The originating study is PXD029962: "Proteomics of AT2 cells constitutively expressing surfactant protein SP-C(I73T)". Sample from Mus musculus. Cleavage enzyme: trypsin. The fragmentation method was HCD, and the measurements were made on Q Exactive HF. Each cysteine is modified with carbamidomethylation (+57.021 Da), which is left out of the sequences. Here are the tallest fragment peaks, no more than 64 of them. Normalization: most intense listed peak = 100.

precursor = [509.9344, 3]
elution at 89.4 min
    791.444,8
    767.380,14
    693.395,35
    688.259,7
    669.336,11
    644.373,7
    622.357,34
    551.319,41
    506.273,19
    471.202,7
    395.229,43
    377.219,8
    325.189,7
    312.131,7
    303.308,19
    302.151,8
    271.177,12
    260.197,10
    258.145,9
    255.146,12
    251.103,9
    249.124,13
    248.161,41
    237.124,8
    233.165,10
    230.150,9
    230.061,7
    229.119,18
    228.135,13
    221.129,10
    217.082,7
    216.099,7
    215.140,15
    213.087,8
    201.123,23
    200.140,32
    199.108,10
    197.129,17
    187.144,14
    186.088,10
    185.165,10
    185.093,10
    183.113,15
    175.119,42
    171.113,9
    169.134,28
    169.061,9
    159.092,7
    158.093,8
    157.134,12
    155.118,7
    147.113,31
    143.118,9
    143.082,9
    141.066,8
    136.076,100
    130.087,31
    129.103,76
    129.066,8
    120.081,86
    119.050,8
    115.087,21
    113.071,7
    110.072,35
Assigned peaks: y1 +K at 147.113; y2 +T at 248.161; y3 +F at 395.229; y5 +GV at 551.319; y6 +A at 622.357; y7 +A at 693.395; b2 +AN at 186.088; y1-H2O at 129.103; y1-NH3 at 130.087; y2-H2O at 230.150; y3-H2O at 377.219; b2-NH3 at 169.061; a2 at 158.093; AA-CO internal at 115.087; AG internal at 129.066; AA internal at 143.082; GL-CO internal at 143.118; GL internal at 171.113; NT internal at 216.099; FT-CO internal at 221.129; AGV internal at 228.135; FT internal at 249.124; imm. F at 120.081; imm. Y at 136.076
First choice: ANNTTYGLAAGVFTK
Est. probability: 99%
Lower-ranked matches: none found
PTMs: none
Share of listed intensity explained: 56%
From protein: Aldehyde dehydrogenase, cytosolic 1 (Aldh1a7, O35945)
Organism: Mus musculus
Precursor neutral mass: 1526.781 Da
Order not shown by the fragments: A1-N2, N3-L8, G11-V12